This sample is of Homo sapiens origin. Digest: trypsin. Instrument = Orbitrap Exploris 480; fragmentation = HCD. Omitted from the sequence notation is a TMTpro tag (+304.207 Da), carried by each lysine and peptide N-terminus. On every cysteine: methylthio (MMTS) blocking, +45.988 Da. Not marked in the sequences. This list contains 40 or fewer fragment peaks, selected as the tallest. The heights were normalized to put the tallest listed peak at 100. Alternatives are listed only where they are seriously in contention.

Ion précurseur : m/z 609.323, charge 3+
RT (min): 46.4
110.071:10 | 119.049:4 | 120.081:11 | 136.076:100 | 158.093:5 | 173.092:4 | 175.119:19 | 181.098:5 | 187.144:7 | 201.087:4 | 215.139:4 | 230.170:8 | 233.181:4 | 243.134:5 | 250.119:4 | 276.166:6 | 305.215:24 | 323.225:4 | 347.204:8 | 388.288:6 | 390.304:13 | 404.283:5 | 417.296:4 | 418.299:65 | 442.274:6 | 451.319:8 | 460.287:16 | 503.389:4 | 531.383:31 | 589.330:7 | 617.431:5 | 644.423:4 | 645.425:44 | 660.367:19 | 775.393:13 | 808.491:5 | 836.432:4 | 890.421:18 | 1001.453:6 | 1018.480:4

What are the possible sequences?
LINYQDDAELATR
Confidence: 0.99
Other candidates: none

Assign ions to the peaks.
175.119 [y1 +R], 276.166 [y2 +T], 347.204 [y3 +A], 460.287 [y4 +L], 589.330 [y5 +E], 660.367 [y6 +A], 775.393 [y7 +D], 890.421 [y8 +D], 1018.480 [y9 +Q], 418.299 [b1 +L], 531.383 [b2 +I], 645.425 [b3 +N], 808.491 [b4 +Y], 158.093 [y1-NH3], 442.274 [y4-H2O], 1001.453 [y9-NH3], 390.304 [a1], 503.389 [a2], 617.431 [a3], 173.092 [int. AT], 201.087 [int. AE], 215.139 [int. EL-CO], 243.134 [int. EL], 136.076 [imm Y], 305.215 [cleaved tag]

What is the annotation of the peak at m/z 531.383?
Assignment for m/z 531.383: b2, i.e. the first 2 residues (LI), charge 1+.

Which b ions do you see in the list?
b1, b2, b3 and b4.